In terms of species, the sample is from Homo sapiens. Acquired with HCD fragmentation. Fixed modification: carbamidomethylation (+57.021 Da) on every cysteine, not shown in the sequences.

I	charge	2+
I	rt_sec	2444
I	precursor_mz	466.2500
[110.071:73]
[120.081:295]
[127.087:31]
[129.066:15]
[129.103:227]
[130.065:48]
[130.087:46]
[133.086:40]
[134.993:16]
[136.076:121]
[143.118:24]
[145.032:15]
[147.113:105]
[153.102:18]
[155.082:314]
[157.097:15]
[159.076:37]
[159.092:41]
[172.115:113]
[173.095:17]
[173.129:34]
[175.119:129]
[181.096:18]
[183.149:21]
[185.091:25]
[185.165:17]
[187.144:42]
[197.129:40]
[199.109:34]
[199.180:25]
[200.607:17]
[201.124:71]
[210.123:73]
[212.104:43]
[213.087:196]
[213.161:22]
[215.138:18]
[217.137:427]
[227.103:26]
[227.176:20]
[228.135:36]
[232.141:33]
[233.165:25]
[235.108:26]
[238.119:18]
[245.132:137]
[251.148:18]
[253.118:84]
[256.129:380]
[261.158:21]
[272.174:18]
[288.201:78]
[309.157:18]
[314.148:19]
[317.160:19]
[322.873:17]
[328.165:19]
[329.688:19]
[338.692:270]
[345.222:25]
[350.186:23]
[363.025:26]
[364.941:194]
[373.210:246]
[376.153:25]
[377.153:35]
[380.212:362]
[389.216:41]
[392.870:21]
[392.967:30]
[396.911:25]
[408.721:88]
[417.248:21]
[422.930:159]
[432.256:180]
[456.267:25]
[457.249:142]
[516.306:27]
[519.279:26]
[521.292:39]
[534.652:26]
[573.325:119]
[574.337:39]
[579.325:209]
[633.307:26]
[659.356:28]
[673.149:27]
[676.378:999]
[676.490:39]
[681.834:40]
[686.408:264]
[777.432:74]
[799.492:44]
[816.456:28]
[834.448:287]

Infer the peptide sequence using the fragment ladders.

Precursor m/z = 466.2500, charge = 2+, neutral mass = 930.485 Da.

The y ions, taken from the C-terminus, build up from water plus a proton (19.018):
y1 175.119: +156.101 = R
y2 232.141: +57.022 = G
y3 345.222: +113.081 = L/I
y4 432.256: +87.034 = S
y5 579.325: +147.069 = F
y6 676.378: +97.053 = P
y7 777.432: +101.054 = T
y8 834.448: +57.016 = G
What remains between the final y ion and the whole peptide (MH+)? 97.04 = P

Starting from a proton (1.007), the b series reads from the N-terminus:
b2 155.082: +154.075 = a gap consistent with G + P
b3 256.129: +101.047 = T

The peptide comes out as PGTPFSIGR, calculated mass 930.492 Da. Telling L from I takes more than these masses.

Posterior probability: 99%
Explained peaks:
* 120.081 = imm F
* 127.087 = a2
* 155.082 = b2
* 159.076 = int(GT)
* 173.129 = int(SI-CO)
* 175.119 = y1
* 181.096 = int(TP-H2O)
* 199.109 = int(TP)
* 201.124 = int(SI)
* 228.135 = a3
* 232.141 = y2
* 235.108 = int(FS)
* 238.119 = b3-H2O
* 256.129 = b3
* 329.688 = y6-H2O^2+
* 338.692 = y6^2+
* 345.222 = y3
* 380.212 = y7-H2O^2+
* 389.216 = y7^2+
* 408.721 = y8-H2O^2+
* 432.256 = y4
* 457.249 = precursor-H2O^2+
* 579.325 = y5
* 659.356 = y6-NH3
* 676.378 = y6
* 777.432 = y7
* 834.448 = y8